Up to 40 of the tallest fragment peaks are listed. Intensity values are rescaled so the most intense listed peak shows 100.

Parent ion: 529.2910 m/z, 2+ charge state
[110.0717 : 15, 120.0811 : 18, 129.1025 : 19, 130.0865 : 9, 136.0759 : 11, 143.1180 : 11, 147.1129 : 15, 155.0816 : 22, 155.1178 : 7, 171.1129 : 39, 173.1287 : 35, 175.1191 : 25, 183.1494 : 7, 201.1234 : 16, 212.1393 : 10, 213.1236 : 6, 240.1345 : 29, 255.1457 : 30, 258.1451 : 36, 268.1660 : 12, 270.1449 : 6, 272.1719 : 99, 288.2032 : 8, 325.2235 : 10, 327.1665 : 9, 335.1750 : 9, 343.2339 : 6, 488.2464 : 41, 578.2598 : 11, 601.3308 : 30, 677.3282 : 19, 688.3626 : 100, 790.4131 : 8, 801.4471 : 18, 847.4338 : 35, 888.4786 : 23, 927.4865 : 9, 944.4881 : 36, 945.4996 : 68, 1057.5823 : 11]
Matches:
  IPGIVNEGMK - 0.99
PTMs: none
Elemental formula: C46H80N12O14S
Theoretical neutral mass: 1056.5638 Da
Matched intensity: 19%
Cleavages seen: 7 of 9
What each peak is: 944.4881 -> y9, 847.4338 -> y8, 677.3282 -> y6, 129.1025 -> y1-18, 147.1129 -> y1, 268.1660 -> b3, 578.2598 -> y5, 130.0865 -> y1-17, 335.1750 -> y3, 790.4131 -> y7, 183.1494 -> a2

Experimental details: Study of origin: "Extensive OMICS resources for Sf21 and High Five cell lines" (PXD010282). Species in the dataset: Spodoptera frugiperda and Trichoplusia ni. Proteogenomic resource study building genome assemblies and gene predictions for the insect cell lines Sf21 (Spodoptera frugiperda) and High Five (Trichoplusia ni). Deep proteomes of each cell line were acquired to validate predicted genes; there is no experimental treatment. The sample: strain: Sf21; material: cells; extract: tryptic peptides, high pH reversed-phase prefractionated; method: MaxQuant Andromeda peak list, HCD FTMS. Proteolytic enzyme: trypsin. These are deconvoluted peaks, so an ion of higher charge, the precursor included, can appear at its 1+ m/z.